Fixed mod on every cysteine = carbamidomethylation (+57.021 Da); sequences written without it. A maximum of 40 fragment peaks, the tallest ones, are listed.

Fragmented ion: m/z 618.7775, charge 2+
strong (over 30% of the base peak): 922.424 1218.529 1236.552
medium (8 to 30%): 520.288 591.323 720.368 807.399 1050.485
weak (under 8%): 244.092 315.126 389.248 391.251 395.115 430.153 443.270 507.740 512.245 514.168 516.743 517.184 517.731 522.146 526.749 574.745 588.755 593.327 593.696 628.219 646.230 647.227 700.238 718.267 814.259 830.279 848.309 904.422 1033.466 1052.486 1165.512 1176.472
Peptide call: ADQDSEAMK[hydroxyisobutyryl]R
Certainty: 90%
Other candidates: none
Elemental formula: C48H81N15O21S
Monoisotopic mass: 1235.5452 Da
Matched intensity: 79%
Bond coverage: 8 of 9
Observed mass: 1235.540 Da
Annotation: {"parent": 1236.55, "y7": 922.42, "y8": 1050.49, "y6": 807.40, "y4": 591.32, "y3": 520.29, "y5": 720.37, "y2": 389.25, "y9": 1165.51, "b4": 430.15, "b6-H2O": 628.22, "y8-H2O^2+": 516.74, "b5": 517.18, "b8": 848.31, "b6": 646.23, "int. DQ": 244.09, "y7-H2O": 904.42, "y9-NH3^2+": 574.75, "b3": 315.13, "b7-NH3": 700.24, "y8-NH3": 1033.47}

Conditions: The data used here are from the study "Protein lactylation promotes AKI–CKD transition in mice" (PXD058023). This sample is of Mus musculus origin. Sample conditions: material: kidney. Enzyme: trypsin. These spectra were measured on timsTOF Pro. Fragment m/z values are singly charged equivalents where a charge could be assigned, and as recorded otherwise.